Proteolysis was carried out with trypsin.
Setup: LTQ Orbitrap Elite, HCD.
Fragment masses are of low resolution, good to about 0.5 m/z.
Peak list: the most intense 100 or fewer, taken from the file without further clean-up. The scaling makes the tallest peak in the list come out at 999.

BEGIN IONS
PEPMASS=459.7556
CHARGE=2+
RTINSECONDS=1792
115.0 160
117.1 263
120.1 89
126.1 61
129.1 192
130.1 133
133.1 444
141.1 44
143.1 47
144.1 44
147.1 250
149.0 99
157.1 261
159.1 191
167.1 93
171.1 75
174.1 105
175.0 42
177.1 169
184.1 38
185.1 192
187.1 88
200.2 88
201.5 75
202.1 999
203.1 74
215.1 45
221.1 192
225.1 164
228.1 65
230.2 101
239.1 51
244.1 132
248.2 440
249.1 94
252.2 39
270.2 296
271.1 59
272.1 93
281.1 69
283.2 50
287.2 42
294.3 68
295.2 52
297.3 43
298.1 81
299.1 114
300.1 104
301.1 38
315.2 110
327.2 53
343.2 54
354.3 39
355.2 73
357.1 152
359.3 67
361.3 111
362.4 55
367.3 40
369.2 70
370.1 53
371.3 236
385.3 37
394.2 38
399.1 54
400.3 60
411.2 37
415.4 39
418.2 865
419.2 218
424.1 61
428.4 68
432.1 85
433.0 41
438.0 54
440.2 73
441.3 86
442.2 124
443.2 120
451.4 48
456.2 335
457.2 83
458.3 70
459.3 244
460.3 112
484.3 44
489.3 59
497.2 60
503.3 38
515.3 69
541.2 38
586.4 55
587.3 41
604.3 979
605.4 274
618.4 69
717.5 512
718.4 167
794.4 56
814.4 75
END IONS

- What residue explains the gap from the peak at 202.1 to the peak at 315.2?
  Difference 113.1, in line with leucine or isoleucine (L/I) (residue mass 113.1).

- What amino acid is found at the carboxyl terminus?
  That is lysine (K).

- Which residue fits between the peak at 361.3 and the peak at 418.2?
  They sit 56.9 apart, and that matches glycine (G) (residue mass 57.0).

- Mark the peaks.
  147.1  y1+ +K
248.2  y2+ +T
361.3  y3+ +L
418.2  y4+ +G
604.3  y5+ +W
717.5  y6+ +I
202.1  b2+ +SN
315.2  b3+ +I
129.1  y1-H2O+
230.2  y2-H2O+
343.2  y3-H2O+
400.3  y4-H2O+
586.4  y5-H2O+
814.4  y7-NH3+
184.1  b2-H2O+
185.1  b2-NH3+
298.1  b3-NH3+
484.3  b4-NH3+
541.2  b5-NH3+
174.1  a2+
287.2  a3+
159.1  imm. W
419.2  y4+ isotope
605.4  y5+ isotope
718.4  y6+ isotope

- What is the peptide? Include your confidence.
  SNIWGLTK
P(correct): 99%